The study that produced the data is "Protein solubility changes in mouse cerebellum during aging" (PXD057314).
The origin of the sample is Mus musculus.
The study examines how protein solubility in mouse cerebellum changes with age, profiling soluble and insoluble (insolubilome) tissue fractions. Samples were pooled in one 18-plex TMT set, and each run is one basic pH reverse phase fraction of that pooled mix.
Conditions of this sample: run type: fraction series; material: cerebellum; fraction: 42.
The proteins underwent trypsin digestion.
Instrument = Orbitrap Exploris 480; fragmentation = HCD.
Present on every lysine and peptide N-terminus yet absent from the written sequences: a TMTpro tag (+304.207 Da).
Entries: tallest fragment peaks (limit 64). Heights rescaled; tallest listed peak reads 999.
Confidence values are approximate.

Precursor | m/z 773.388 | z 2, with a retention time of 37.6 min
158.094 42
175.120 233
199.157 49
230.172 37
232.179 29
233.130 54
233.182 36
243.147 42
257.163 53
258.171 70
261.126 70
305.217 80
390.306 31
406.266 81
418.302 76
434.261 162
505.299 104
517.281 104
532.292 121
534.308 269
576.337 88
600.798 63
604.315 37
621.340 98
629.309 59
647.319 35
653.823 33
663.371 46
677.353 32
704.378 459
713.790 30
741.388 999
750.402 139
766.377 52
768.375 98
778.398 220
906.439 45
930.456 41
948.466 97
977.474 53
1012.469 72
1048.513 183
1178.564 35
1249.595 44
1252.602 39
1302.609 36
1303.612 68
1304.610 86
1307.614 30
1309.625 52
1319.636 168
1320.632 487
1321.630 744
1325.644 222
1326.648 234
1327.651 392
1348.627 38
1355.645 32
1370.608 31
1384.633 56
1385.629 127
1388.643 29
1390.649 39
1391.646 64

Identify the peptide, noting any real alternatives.
1. EAASDM[Oxidation]SPYVR, 0.99

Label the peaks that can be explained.
y1-NH3: 158.094
y1: 175.120
y2-NH3: 257.163
whole tag: 305.217
a1: 406.266
b1: 434.261
b2: 505.299
y4-NH3: 517.281
y4: 534.308
b3: 576.337
y5-NH3: 604.315
y5: 621.340
b4: 663.371
y6-CH4SO: 704.378
p-CH4SO 2+: 741.388
a5: 750.402
y6: 768.375
b5: 778.398
y8-CH4SO: 906.439
b7-CH4SO: 948.466
y9-CH4SO: 977.474
b7: 1012.469
y10-CH4SO: 1048.513

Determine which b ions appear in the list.
b1, b2, b3, b4, b5 and b7.